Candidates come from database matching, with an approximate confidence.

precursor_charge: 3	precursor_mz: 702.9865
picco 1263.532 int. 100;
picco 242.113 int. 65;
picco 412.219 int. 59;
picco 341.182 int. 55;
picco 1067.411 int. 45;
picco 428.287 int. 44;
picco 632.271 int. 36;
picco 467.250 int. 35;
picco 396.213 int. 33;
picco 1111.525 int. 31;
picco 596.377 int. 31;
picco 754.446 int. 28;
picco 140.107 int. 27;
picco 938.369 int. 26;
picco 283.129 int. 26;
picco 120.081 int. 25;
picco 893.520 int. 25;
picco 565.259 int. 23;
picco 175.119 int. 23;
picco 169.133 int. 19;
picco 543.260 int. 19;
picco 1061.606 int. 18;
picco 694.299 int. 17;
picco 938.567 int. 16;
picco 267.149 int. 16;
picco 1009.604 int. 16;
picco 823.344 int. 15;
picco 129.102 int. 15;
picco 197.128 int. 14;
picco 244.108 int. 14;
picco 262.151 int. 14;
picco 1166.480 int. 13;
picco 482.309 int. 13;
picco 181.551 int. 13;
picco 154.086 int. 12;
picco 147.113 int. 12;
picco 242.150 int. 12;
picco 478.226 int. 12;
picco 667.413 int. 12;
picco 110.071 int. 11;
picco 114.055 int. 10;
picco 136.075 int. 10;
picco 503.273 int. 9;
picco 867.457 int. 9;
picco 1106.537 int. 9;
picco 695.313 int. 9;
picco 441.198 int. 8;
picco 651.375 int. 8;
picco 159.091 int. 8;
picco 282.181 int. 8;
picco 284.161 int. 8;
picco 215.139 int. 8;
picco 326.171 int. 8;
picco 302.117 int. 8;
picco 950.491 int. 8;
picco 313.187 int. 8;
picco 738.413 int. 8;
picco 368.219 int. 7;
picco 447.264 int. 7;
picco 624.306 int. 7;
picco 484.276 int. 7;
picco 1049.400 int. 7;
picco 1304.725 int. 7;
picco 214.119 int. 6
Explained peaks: b(1) = 114.055, PV-CO internal = 169.133, y(1) = 175.119, PV internal = 197.128, a(2) = 214.119, TL internal = 215.139, b(2) = 242.113, y(2) = 262.151, y(5)++ = 283.129, a(3) = 313.187, PVE internal = 326.171, b(3) = 341.182, b(4) = 412.219, PVED internal = 441.198, y(4) = 478.226, b(5) = 543.260, y(5) = 565.259, y(11)++ = 632.271, y(6) = 694.299, y(7) = 823.344, y(8) = 938.369, y(9)-H2O = 1049.400, y(9) = 1067.411, y(10) = 1166.480, y(11) = 1263.532
Top hit: (ac)-AQVAMSTLPVEDEESSESR
Match confidence: 99%
Formula: C85H139N23O37S
Calculated mass: 2105.9423 Da
Share of listed intensity explained: 52%
Bond coverage: 15 of 18
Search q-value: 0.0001
Protein match: General transcription factor II-I (GTF2I, P78347)
Measured neutral mass: 2105.938 Da
Order taken from the database: S6-L8, S16-E17

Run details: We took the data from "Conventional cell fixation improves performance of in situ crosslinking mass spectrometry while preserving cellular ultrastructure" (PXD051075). The study covers Escherichia coli and Homo sapiens. Conditions of this sample: strain: A549; material: cells; treatment: 4% formaldehyde fixation; dose: 1 mM labeling reagent; time: 30 min labeling; medium: Ham's F-12K with 10% FBS. The peptides come from proteins digested with trypsin. Instrument: Orbitrap Eclipse (fragmentation by HCD).